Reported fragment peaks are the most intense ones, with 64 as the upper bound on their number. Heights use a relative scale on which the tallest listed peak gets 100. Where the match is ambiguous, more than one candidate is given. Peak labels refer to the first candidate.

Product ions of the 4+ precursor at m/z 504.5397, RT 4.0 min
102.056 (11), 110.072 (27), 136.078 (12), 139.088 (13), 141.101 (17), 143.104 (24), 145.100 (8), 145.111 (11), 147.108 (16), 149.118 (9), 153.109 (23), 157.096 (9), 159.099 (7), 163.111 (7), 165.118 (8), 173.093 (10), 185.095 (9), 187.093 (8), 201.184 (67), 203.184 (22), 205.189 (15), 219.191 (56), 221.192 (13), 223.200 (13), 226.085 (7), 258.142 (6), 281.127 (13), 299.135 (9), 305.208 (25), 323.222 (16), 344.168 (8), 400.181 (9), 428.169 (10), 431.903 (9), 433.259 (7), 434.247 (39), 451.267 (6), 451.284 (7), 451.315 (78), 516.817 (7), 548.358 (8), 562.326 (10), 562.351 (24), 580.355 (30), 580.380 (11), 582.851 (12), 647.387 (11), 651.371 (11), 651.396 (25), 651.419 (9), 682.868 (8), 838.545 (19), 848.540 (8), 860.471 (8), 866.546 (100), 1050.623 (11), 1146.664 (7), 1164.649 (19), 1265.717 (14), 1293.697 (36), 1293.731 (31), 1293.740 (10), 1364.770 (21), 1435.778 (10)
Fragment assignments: 299.135: int(PSN), 305.208: whole tag, 434.247: b1, 451.315: y1, 516.817: b4-H2O++, 562.351: y2-H2O, 580.355: y2, 582.851: b5++, 651.396: y3, 682.868: b7++, 838.545: a2, 848.540: b2-H2O, 866.546: b2, 1050.623: b4, 1146.664: b5-H2O, 1265.717: a6, 1293.731: b6, 1364.770: b7, 1435.778: b8
Call: (+304.21)-EK(+304.21)PSNEAAEK(+304.21)
Certainty: 0.99
Modified residues: an iTRAQ 8-plex tag on the N-terminus, an iTRAQ 8-plex tag on K2 and an iTRAQ 8-plex tag on K10
Chemical formula: C66[13C]21H147N22[15N]3O28
Calculated mass: 2014.1463 Da
Bond coverage: 8 of 9
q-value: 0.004
Protein: Hyaluronan/mRNA-binding protein domain-containing protein (Ahy_A09g041712, A0A445BDJ1)
Residues: 218-227
Protein's organism: Arachis hypogaea
Observed mass: 2014.130 Da

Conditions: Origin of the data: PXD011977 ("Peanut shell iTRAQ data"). Derived from Arachis hypogaea. Experimental condition: run type: fraction series; material: shell; extract: high-pH reversed-phase peptide fraction; itraq channels: mixed treatment conditions. Enzyme: trypsin. Instrument of acquisition: TripleTOF 5600.